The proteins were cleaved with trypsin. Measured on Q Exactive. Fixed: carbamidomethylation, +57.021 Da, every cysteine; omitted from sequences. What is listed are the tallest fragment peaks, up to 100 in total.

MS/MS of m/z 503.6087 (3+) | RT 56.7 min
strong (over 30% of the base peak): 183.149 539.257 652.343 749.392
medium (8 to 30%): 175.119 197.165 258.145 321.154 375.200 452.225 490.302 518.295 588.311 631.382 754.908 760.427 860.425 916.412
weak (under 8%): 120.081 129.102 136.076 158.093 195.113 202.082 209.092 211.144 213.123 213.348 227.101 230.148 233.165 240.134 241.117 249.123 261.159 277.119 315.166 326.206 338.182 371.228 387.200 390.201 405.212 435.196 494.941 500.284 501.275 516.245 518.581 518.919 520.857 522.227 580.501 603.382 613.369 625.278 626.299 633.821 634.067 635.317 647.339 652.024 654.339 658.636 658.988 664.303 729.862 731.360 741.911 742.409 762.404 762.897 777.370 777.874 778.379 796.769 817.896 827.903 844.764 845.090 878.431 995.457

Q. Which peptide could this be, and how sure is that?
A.
#1 KEFLIEPISNYR | almost certain

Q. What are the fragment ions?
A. 120.081 F immonium, 136.076 Y immonium, 158.093 y1-NH3, 175.119 y1, 183.149 int. PI-CO, 202.082 int. SN, 209.092 int. EP-H2O, 211.144 int. PI, 227.101 int. EP, 230.148 a2, 233.165 int. FL-CO, 240.134 b2-H2O, 241.117 b2-NH3, 249.123 int. EF-CO, 258.145 b2, 261.159 int. FL, 277.119 int. EF, 315.166 int. ISN, 321.154 y2-NH3, 338.182 y2, 375.200 y6^2, 387.200 b3-H2O, 390.201 int. EFL, 405.212 b3, 435.196 y3-NH3, 452.225 y3, 490.302 a4, 500.284 b4-H2O, 501.275 b4-NH3, 518.295 b4, 522.227 y4-NH3, 539.257 y4, 603.382 a5, 613.369 b5-H2O, 631.382 b5, 635.317 y5-NH3, 652.343 y5, 742.409 b6-H2O, 749.392 y6, 754.908 p^2, 760.427 b6, 860.425 y7-H2O, 878.431 y7

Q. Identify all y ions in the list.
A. y1, y2, y3, y4, y5, y6 and y7.